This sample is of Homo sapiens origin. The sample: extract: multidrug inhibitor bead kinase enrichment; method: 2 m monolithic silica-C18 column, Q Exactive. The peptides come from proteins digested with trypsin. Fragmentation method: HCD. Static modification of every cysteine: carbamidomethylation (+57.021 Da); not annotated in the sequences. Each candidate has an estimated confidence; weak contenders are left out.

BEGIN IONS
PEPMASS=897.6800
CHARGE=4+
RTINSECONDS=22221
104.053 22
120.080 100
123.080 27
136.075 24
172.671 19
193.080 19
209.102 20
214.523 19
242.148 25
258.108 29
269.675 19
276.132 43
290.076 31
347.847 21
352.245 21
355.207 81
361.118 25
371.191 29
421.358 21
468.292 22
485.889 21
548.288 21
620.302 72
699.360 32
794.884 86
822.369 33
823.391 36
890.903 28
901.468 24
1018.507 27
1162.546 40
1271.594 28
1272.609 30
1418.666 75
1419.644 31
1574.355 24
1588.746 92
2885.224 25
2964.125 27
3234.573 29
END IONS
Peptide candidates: {"FQSSAVMALQEACEAYLVGLFEDTNLCAIHAK picked at isotope +1": "good"}
Modified residues: only the fixed ones; Calculated mass: 3585.6942 Da; Intensity explained: 65%; Cleavages seen: 10 of 31; Source protein: Histone H3.1 (H3C1, P68431); Protein positions: 85-116; Taxon: Homo sapiens; Observed mass: 3586.691 Da (M+1 peak)
Assigned peaks: 104.053 (immonium M); 120.080 (immonium F); 136.075 (immonium Y); 209.102 (internal-HA); 242.148 (internal-LQ); 258.108 (internal-QE); 276.132 (b2); 290.076 (internal-CE); 355.207 (y3); 361.118 (internal-EAC); 371.191 (internal-LQE); 468.292 (y4); 620.302 (b6); 699.360 (y6); 794.884 (y14 2+); 822.369 (b8); 1162.546 (y20 2+); 1271.594 (y11); 1418.666 (y12); 1588.746 (y14)